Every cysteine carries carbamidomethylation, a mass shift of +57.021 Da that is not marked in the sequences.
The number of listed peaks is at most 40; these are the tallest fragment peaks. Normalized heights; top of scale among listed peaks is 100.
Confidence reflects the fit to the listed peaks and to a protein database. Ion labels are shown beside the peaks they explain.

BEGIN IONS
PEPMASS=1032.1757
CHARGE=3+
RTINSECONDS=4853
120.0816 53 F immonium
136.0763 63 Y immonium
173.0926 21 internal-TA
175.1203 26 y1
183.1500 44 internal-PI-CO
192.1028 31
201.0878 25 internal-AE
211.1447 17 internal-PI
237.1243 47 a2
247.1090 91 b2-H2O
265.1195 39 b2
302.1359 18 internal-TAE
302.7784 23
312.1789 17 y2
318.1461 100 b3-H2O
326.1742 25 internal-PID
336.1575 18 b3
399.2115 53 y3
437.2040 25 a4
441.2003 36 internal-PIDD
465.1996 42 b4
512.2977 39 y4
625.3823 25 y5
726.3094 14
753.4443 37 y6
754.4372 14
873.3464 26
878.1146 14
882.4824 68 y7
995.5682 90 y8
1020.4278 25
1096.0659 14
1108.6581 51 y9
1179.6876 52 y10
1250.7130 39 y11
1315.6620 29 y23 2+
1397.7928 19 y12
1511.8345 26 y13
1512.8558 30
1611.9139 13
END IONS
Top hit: YTAEPIDDSSEEFVNFAAILEQILSHR (very strong, 99%)
Mods: none | Formula: C138H208N34O47 | Theoretical neutral mass: 3093.4931 Da | Matched intensity: 86% | Bonds covered: 16 of 26 | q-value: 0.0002

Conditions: Organisms in this study: Mus musculus and Rattus norvegicus. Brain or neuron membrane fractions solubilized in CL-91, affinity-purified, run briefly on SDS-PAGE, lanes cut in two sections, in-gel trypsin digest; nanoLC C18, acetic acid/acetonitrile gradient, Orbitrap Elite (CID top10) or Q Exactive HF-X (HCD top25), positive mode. Protease for the digest: trypsin. The method of fragmentation was HCD.